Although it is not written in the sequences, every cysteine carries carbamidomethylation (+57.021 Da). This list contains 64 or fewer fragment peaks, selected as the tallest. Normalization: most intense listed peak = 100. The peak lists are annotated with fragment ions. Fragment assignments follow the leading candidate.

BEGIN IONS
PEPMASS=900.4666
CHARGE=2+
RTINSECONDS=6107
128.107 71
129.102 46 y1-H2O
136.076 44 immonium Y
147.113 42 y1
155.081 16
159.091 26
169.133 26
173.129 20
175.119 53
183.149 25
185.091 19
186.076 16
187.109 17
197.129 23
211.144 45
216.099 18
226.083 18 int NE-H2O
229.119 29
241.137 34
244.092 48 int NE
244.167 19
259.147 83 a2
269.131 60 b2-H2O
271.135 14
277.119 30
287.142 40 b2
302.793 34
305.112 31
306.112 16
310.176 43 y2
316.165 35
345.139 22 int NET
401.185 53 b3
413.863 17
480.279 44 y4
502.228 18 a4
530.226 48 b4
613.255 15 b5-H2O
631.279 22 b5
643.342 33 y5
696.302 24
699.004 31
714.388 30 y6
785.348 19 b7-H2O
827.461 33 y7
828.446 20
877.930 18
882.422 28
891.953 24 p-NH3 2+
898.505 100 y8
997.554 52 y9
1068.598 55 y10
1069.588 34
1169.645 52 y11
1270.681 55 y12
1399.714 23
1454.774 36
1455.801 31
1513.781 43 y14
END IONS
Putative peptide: (+26.02)-LM(+15.99)NETTAVALAYGIYK
Reliability: 0.90
Other contenders: none found
PTMs: an acetaldehyde adduct on the N-terminus and oxidation on M2
Theoretical neutral mass: 1798.9175 Da
Precursor neutral mass: 1798.919 Da
Residues the ladder does not order: L1-M2, G13-I14

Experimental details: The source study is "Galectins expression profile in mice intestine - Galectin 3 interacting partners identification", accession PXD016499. organism=Mus musculus. Experimental condition: strain: C57BL/6; material: jejunum enterocytes. The peptides come from proteins digested with trypsin. Fragmentation by HCD.